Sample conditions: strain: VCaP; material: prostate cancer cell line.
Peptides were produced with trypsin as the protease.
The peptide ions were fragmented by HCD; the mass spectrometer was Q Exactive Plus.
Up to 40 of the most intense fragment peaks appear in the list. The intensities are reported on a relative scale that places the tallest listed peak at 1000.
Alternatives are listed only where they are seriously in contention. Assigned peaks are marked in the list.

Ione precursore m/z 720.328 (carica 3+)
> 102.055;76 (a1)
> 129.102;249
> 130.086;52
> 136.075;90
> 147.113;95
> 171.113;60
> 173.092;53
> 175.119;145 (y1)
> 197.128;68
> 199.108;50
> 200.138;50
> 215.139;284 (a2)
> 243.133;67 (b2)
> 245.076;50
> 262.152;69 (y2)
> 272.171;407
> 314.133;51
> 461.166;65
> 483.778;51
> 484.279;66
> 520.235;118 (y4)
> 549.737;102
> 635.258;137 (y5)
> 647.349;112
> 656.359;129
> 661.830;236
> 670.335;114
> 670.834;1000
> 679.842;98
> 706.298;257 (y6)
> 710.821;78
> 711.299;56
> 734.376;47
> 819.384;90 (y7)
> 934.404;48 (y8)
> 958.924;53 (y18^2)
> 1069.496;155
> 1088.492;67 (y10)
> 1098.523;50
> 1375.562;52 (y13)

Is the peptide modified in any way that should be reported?
No reportable modification.

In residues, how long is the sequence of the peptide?
20 residues long.

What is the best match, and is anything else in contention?
ELPTSQKGDDGPDIADEESR, probability 0.99

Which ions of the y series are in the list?
y1, y2, y4, y5, y6, y7, y8, y10, y13 and y18.

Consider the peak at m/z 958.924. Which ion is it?
The ion observed at m/z 958.924 is y18^2. It represents the last 18 residues (PTSQKGDDGPDIADEESR), charge 2+.